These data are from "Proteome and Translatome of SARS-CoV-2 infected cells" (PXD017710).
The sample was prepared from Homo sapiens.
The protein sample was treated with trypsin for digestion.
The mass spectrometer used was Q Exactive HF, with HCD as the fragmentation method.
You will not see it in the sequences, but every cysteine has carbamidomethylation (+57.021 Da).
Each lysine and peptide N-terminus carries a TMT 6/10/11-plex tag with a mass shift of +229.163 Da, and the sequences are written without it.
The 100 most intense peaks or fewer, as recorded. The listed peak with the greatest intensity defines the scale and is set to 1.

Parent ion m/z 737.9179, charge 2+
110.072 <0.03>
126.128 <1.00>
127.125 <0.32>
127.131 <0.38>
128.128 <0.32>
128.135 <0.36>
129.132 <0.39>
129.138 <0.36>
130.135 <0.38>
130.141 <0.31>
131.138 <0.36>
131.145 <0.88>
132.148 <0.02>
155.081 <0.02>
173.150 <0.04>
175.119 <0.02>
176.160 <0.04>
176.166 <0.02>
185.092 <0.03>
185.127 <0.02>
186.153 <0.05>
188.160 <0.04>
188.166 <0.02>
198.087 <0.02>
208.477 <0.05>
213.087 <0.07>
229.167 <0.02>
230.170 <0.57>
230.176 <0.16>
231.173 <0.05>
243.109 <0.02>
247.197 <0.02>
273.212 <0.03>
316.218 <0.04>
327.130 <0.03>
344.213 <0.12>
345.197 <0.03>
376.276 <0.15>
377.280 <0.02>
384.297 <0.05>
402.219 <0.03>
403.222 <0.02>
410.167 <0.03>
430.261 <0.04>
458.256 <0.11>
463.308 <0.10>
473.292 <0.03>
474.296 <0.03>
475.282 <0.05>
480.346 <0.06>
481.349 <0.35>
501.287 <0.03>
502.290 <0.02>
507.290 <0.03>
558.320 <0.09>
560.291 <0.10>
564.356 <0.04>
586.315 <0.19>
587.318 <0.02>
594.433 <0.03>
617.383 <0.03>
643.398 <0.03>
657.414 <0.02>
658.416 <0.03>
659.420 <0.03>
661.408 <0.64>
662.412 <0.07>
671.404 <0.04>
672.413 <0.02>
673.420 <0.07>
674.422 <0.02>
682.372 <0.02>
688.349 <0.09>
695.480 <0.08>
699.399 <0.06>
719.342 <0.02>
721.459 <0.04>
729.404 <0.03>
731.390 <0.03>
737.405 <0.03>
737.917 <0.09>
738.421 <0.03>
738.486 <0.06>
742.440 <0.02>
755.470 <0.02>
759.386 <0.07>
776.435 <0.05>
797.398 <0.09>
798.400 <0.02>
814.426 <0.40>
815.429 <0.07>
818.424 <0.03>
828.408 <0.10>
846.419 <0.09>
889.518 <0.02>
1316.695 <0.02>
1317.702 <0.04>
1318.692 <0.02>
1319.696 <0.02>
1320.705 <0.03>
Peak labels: y1 +K = 376.276 | y2 +S = 463.308 | y3 +T = 564.356 | y4 +P = 661.408 | y5 +D = 776.435 | y6 +L = 889.518 | b1 +N = 344.213 | b2 +N = 458.256 | b3 +Q = 586.315 | b4 +L = 699.399 | b5 +D = 814.426 | y4-H2O = 643.398 | b4-NH3 = 682.372 | b5-NH3 = 797.398 | a1 = 316.218 | a2 = 430.261 | a3 = 558.320 | a4 = 671.404 | precursor-NH3(2+) = 729.404 | precursor(2+) = 737.917 | whole tag = 230.170 | reporter ion = 126.128 | reporter ion = 127.125 | reporter ion = 127.131 | reporter ion = 128.128 | reporter ion = 128.135 | reporter ion = 129.132 | reporter ion = 129.138 | reporter ion = 130.135 | reporter ion = 130.141 | reporter ion = 131.138 | reporter ion = 131.145 | reporter ion isotope = 132.148 | whole tag isotope = 231.173 | y1 isotope = 377.280 | b3 isotope = 587.318 | y4 isotope = 662.412 | a4 isotope = 672.413 | precursor(2+) isotope = 738.421 | b5-NH3 isotope = 798.400 | b5 isotope = 815.429
Ranking:
  NNQLDPTSK (near certain)
Modifications: only the fixed ones
Formula: C57[13C]8H109N15[15N]2O21
Calculated monoisotopic mass: 1473.8193 Da
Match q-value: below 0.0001
From protein: Acylglycerol kinase, mitochondrial (AGK, Q53H12)
Protein positions: 319-327
Protein's organism: Homo sapiens
Precursor neutral mass: 1473.821 Da